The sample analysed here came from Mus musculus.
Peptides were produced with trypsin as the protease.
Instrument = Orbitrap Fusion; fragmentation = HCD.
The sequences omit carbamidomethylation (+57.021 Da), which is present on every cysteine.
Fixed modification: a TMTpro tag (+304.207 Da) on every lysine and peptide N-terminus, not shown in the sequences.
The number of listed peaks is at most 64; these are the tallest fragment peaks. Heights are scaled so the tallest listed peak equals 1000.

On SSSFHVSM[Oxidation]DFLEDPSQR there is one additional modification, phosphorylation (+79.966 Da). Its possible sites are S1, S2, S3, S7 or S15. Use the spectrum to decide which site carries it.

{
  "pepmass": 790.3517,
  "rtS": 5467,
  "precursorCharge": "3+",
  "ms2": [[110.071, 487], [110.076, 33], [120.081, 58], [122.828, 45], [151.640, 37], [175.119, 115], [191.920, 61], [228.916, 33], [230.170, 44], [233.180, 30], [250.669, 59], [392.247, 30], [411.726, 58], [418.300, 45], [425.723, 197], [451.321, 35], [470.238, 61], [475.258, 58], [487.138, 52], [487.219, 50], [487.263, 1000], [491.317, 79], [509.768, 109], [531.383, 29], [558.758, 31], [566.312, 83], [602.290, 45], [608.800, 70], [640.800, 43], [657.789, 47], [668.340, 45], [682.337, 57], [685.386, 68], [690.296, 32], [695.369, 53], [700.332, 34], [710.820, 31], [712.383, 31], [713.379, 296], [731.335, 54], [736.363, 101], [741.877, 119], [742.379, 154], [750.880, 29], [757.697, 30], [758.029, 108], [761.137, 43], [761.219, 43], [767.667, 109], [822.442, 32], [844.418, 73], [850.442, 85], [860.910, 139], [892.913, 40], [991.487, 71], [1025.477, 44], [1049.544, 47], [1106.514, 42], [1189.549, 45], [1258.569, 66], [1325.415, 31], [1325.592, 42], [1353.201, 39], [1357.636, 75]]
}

S7 accounts for b(5) 2+ at 425.723, b(4) at 713.379 and b(5) at 850.442, which S3 cannot do. The ion evidence from b(5) 2+ at 425.723, b(4) at 713.379 and b(5) at 850.442 matches a modified S7 and not a modification on S2. There is a fit between b(5) 2+ at 425.723, b(4) at 713.379 and b(5) at 850.442 and S7, and none between b(5) 2+ at 425.723, b(4) at 713.379 and b(5) at 850.442 and S1. So it is S7: SSSFHVS[Phospho]M[Oxidation]DFLEDPSQR.

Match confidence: 99%
Labelled peaks:
487.263	y(4)
110.071	Imm-H
713.379	b(4)
425.723	b(5) 2+
175.119	y(1)
509.768	b(7)-H3PO4 2+
850.442	b(5)
566.312	b(3)
844.418	y(7)
991.487	y(8)
685.386	a(4)
470.238	y(4)-NH3
475.258	b(6) 2+
120.081	Imm-F
731.335	y(6)
695.369	b(4)-H2O
1189.549	y(10)-CH4SO
602.290	y(5)
640.800	b(9)-H3PO4 2+
1106.514	y(9)
892.913	b(13)-H3PO4 2+
822.442	a(5)
558.758	b(7) 2+
392.247	b(1)
757.697	precursor-H3PO4 3+